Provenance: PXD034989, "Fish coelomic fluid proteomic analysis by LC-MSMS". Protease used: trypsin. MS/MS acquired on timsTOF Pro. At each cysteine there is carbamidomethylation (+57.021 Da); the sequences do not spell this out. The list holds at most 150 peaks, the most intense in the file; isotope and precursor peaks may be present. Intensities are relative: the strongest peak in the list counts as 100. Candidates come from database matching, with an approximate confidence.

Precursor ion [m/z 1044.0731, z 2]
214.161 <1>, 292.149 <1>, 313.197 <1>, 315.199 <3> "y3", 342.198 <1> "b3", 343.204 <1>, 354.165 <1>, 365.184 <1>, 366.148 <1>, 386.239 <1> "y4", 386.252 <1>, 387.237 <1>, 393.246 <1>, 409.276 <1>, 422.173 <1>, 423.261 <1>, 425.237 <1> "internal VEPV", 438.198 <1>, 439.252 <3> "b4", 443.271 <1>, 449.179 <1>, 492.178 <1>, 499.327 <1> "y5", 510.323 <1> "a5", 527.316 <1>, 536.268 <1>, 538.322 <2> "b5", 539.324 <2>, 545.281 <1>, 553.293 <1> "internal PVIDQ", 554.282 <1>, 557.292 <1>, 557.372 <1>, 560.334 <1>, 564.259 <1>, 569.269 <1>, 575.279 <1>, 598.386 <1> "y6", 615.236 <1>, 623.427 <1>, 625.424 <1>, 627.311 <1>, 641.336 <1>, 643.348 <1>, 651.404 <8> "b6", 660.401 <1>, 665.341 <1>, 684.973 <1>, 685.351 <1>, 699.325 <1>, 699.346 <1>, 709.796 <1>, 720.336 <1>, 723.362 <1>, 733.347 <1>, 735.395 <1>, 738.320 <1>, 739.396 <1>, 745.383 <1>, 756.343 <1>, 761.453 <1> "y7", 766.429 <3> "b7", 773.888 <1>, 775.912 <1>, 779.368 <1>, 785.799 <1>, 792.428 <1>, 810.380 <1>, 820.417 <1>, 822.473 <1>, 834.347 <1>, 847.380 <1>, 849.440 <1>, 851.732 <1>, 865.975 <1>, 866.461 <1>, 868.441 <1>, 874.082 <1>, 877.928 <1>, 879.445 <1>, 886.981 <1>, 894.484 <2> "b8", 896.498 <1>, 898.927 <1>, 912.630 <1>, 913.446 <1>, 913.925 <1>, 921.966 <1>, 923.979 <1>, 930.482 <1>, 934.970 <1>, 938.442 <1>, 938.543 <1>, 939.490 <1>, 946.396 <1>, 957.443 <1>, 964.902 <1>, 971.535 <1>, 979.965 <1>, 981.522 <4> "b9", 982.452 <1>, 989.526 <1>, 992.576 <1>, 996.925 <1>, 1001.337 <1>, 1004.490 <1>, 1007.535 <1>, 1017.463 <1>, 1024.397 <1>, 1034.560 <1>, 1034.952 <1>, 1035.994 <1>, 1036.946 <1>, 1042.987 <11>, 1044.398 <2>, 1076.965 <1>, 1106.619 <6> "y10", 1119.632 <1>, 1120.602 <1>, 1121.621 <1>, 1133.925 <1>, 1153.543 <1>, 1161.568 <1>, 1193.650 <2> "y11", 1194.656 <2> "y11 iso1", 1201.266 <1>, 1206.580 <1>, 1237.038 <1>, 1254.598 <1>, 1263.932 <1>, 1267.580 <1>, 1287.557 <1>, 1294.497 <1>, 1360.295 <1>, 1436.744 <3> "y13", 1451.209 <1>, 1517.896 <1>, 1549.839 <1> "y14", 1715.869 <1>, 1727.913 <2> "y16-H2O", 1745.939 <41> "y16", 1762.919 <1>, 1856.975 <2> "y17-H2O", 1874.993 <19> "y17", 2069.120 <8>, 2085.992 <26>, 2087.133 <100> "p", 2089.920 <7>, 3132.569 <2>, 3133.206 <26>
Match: IVEPVIDQSPTFYVLAPAK
Certainty: 99%
Chemical formula: C99H155N21O28
Error: -1.6 ppm
Matched intensity: 57%
Bonds covered: 13 of 18
Protein: LOW QUALITY PROTEIN: complement C3-like (LOC109106264, A0A9R0ANJ2)
Neutral mass: 2086.132 Da
Residues whose order the peaks leave open: I1-V2, P10-F12, P17-K19